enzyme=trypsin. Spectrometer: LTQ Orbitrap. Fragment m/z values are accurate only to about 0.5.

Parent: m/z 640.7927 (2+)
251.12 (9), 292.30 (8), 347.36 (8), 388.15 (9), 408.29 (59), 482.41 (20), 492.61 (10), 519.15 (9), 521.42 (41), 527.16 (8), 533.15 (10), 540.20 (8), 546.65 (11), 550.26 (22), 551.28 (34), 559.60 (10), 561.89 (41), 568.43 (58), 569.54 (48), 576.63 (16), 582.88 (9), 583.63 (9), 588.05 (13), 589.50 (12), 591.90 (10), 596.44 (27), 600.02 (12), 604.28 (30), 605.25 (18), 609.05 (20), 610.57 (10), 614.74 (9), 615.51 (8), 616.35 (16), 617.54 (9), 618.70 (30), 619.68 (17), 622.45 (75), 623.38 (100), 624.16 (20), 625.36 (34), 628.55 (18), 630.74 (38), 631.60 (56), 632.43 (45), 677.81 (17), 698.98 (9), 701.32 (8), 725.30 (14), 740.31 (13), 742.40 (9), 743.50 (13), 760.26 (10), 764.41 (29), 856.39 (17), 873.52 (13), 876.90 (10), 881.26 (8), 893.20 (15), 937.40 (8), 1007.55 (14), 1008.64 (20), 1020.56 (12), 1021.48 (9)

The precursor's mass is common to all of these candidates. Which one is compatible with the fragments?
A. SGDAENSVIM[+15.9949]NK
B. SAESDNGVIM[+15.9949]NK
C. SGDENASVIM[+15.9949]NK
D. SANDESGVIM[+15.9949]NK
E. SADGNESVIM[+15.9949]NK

SANDESGVIM[+15.9949]NK, labeled D. Count of matched b and y ions: 7 for A, 8 for B, 7 for C, 12 for D and 7 for E.

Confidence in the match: very high
Assignments:
408.29: y3 +M[+15.9949]NK
521.42: y4 +I
764.41: y7 +SGV
1008.64: y9 +DE
561.89: y10^2+ +N
388.15: b4
604.28: b6 +ES
760.26: b8 +GV
873.52: b9 +I
1020.56: b10 +M[+15.9949]
742.40: b8-H2O
856.39: b9-NH3
631.60: p-H2O^2+
1021.48: b10 M+1